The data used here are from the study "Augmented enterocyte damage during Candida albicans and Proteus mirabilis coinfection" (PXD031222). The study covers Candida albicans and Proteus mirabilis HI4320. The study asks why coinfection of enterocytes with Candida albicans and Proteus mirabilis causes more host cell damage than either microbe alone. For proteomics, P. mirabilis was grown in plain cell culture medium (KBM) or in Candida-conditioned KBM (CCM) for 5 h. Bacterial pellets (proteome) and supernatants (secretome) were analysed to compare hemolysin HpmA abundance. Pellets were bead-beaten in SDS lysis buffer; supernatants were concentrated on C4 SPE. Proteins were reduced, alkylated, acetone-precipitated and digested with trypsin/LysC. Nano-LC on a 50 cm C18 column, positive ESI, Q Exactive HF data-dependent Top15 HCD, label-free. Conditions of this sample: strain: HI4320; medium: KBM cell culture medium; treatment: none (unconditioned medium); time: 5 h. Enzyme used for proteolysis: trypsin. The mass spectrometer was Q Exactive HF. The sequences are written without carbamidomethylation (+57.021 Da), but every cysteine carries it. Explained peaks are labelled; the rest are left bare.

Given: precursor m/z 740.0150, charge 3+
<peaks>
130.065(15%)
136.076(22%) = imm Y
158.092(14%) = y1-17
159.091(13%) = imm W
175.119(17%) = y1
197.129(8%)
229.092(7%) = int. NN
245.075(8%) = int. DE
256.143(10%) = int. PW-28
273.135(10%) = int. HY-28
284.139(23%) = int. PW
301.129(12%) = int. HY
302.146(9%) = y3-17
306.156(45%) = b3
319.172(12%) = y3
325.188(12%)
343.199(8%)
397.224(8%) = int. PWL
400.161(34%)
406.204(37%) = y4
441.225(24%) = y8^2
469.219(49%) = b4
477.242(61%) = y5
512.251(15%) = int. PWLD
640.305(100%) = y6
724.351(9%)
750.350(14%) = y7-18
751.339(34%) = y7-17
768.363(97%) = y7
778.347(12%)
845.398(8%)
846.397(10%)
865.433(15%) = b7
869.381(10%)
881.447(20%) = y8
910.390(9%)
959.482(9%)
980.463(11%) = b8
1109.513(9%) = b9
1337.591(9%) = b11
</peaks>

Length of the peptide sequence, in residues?
19 amino acid residues.

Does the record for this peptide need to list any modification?
No.

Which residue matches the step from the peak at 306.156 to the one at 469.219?
The spacing comes out at 163.063. That corresponds to tyrosine (Y), residue mass 163.063.

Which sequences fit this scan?
PAHYPWLDENNIQYASSGR
Probability: 0.99